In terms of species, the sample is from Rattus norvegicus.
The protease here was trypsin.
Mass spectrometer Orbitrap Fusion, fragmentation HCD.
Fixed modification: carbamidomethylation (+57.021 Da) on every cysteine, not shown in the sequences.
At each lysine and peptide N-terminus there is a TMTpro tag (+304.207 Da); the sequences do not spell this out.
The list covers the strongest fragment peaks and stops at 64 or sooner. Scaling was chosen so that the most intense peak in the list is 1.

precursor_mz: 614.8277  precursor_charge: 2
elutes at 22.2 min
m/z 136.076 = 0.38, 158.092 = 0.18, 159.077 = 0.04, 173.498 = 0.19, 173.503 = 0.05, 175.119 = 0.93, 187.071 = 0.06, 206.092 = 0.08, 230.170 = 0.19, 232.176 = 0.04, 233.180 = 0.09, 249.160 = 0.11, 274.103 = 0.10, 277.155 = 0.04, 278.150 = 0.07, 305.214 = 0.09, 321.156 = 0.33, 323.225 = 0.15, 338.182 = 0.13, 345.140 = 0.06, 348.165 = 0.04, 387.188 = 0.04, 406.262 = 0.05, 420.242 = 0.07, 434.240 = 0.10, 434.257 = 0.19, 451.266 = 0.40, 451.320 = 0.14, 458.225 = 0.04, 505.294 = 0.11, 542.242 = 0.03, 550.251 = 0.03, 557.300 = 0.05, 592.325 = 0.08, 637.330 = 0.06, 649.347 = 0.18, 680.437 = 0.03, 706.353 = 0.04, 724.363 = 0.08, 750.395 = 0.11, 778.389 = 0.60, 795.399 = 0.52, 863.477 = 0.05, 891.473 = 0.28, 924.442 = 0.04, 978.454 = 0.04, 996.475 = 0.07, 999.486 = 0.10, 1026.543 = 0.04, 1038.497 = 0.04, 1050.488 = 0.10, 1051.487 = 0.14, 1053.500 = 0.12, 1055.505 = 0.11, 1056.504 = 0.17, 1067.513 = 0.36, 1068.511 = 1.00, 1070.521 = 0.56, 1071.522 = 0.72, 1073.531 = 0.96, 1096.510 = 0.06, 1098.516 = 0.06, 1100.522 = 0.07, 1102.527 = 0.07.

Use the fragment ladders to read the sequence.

The precursor ion at m/z 614.8277 carries charge 2+, so its neutral mass is 1227.641 Da.

y series, read from the C-terminus, beginning at water plus a proton (19.018):
y1 175.119: +156.101 = R
y2 338.182: +163.063 = Y
y3 451.266: +113.084 = L/I
y ion 637.330: +186.064 = a gap, perhaps W, or A + D, or E + G
y ion 724.363: +87.033 = S
y ion 795.399: +71.036 = A
Last y ion to MH+: 433.25 = E with the terminal +304.21

b ladder, starting at 1.007 for a proton, read from the N-terminus:
b1 434.257: +433.250 = E with the terminal +304.21
b2 505.294: +71.037 = A
b3 592.325: +87.031 = S
b4 649.347: +57.022 = G
b5 778.389: +129.042 = E
b6 891.473: +113.084 = L/I
From the last b ion to the whole peptide (MH+ - H2O): 319.16 = a gap, perhaps R + Y

This spectrum was matched to EASGELYR, which has a computed mass of 1227.642 Da. The masses do not tell L from I, so that choice is not read from the ladders.

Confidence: high, 99%
What each peak is: Imm-Y 136.08; y1-NH3+ 158.09; int AS 159.08; y1+ 175.12; int GE 187.07; int LY-CO 249.16; int SGE 274.10; int LY 277.16; cleaved tag 305.21; y2-NH3+ 321.16; y2+ 338.18; int ASGE 345.14; int SGEL 387.19; a1+ 406.26; y3-NH3+ 434.24; b1+ 434.26; y3+ 451.27; b2+ 505.29; b3+ 592.33; y5+ 637.33; b4+ 649.35; y6-H2O+ 706.35; y6+ 724.36; a5+ 750.40; b5+ 778.39; y7+ 795.40; a6+ 863.48; b6+ 891.47